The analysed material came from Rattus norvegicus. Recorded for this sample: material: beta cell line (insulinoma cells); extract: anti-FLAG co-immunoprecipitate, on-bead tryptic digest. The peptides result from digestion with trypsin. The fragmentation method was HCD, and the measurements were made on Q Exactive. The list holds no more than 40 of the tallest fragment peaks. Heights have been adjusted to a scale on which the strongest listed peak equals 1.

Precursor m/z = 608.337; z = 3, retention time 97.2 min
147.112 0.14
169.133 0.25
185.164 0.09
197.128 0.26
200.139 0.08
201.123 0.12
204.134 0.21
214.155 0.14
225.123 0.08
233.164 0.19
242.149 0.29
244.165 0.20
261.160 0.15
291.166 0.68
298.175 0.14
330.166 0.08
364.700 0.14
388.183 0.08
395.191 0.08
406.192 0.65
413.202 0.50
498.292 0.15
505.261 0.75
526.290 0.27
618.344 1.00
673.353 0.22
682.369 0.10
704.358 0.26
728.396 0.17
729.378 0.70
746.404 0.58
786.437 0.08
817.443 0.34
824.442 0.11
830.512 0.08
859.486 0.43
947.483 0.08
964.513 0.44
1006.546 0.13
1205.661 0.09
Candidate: YKPVTDLFLQLVDSGK
Confidence: 99%
Not ruled out: -
Share of listed intensity explained: 87% | Bonds covered: 10 of 15 | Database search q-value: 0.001 | Source protein: Leucine-rich PPR motif-containing protein, mitochondrial (Lrpprc, Q5SGE0) | Location: 1249-1264 | Observed mass: 1821.989 Da | Order not shown by the fragments: Y1-D6
Labelled peaks: y1 147.112; internal PV-CO 169.133; internal PV 197.128; internal VT 201.123; y2 204.134; internal LQ-CO 214.155; internal LF-CO 233.164; internal LQ 242.149; internal LF 261.160; y3 291.166; internal PVT 298.175; internal TDL 330.166; y7-H2O(2+) 364.700; y4-H2O 388.183; y4 406.192; internal PVTD 413.202; y5 505.261; y6 618.344; internal PVTDLF 673.353; b6 704.358; y7-H2O 728.396; y7-NH3 729.378; y7 746.404; b7 817.443; y8 859.486; b8-NH3 947.483; b8 964.513; y9 1006.546; b10 1205.661